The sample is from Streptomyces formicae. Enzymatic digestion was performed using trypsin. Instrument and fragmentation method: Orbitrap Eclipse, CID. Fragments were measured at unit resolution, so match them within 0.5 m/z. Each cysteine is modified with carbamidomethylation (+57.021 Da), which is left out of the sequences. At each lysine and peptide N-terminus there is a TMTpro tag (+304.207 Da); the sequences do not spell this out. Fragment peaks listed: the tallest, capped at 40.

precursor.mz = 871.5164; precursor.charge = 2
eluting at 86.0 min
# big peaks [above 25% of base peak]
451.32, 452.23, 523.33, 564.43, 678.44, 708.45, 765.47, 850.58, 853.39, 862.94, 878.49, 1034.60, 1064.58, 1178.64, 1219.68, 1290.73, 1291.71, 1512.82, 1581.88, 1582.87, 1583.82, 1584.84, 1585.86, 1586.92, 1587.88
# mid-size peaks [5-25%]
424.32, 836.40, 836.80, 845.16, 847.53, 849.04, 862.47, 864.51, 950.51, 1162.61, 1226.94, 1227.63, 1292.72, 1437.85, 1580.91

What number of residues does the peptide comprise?
It contains 10 residues.

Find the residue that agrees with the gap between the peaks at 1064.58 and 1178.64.
They sit 114.06 apart, and that matches asparagine (N) (residue mass 114.04).

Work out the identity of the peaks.
a1: 424.32
y1: 451.32
b2: 523.33
y2: 564.43
y3: 678.44
b4: 708.45
b5: 765.47
y4-NH3: 847.53
precursor-H2O 2+: 862.47
y4: 864.51
b6: 878.49
y6: 1034.60
b7: 1064.58
y7: 1162.61
b8: 1178.64
y8: 1219.68
y9: 1290.73
b9: 1291.71
b9 isotope: 1292.72

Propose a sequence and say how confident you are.
FAGQGLWNIK
Est. probability: 99%
Other contenders: none

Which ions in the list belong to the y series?
y1, y2, y3, y4, y6, y7, y8 and y9.